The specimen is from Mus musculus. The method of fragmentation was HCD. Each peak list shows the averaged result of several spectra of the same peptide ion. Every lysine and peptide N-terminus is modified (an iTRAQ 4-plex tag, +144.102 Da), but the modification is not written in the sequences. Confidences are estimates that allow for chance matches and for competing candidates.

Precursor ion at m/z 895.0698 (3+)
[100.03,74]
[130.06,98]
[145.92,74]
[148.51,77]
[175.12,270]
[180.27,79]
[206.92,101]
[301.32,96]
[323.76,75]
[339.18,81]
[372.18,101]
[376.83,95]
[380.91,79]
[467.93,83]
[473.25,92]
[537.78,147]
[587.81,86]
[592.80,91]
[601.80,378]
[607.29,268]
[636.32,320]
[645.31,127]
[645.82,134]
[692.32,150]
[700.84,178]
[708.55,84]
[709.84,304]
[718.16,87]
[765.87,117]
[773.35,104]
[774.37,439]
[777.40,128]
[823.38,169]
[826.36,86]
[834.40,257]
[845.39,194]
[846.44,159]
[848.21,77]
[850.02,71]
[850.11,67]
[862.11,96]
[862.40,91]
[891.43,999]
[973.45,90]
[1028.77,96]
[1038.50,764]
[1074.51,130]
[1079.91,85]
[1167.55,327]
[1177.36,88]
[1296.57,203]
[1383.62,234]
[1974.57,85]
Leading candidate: KGWS(+79.97)ESEQSEEFGGGIATMER [low, 55%]; or KGWSES(+79.97)EQSEEFGGGIATMER [low, 45%]
These differ only in where the modification sits.
Species: Mus musculus
Interpreted peaks, assuming the first:
ion	m/z
y1+	175.12
b6-H3PO4++	473.25
b7-H3PO4++	537.78
b8-H3PO4++	601.80
y5+	607.29
b9-H3PO4++	645.31
b9-H3PO4++ M+1	645.82
y13++	692.32
b10-H3PO4++	709.84
b11-H3PO4++	774.37
y7+	777.40
b11++	823.38
y8+	834.40
parent-H3PO4+++	862.40
y9+	891.43
b15-H2O++	973.45
y10+	1038.50
b17++	1074.51
y11+	1167.55
y12+	1296.57
y13+	1383.62